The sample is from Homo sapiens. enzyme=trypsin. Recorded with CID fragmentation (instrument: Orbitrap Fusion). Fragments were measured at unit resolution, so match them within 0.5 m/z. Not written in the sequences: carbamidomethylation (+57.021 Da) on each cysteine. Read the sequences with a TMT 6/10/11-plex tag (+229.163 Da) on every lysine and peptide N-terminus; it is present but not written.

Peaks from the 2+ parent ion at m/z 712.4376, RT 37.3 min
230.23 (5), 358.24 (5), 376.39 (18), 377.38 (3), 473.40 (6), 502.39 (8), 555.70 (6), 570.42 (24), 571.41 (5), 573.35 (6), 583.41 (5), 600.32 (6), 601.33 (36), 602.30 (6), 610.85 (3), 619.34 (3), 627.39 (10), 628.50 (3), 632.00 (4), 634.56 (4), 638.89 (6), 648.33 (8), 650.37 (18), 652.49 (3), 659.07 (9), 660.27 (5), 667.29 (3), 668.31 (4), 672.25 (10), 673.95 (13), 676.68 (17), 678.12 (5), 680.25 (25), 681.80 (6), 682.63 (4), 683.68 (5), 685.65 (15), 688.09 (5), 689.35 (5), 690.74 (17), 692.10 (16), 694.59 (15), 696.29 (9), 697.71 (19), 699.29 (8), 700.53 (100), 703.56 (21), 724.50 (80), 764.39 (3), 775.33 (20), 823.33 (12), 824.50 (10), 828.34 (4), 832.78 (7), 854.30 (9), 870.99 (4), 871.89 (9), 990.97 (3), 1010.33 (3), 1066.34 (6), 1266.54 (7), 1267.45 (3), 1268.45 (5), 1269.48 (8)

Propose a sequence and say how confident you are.
QGSVVPGPPK
Chance of being right: 0.99

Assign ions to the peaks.
376.39 is y1 | 473.40 is y2 | 570.42 is y3 | 627.39 is y4 | 724.50 is y5 | 823.33 is y6 | 502.39 is b3 | 601.33 is b4 | 700.53 is b5 | 854.30 is b7 | 583.41 is b4-18 | 573.35 is a4 | 703.56 is precursor-18^2 | 377.38 is y1 iso1 | 571.41 is y3 iso1 | 602.30 is b4 iso1 | 628.50 is y4 iso1

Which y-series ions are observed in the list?
y1, y2, y3, y4, y5 and y6.

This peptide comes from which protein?
Microtubule-associated protein 6 (MAP6, Q96JE9), residues 485 to 494.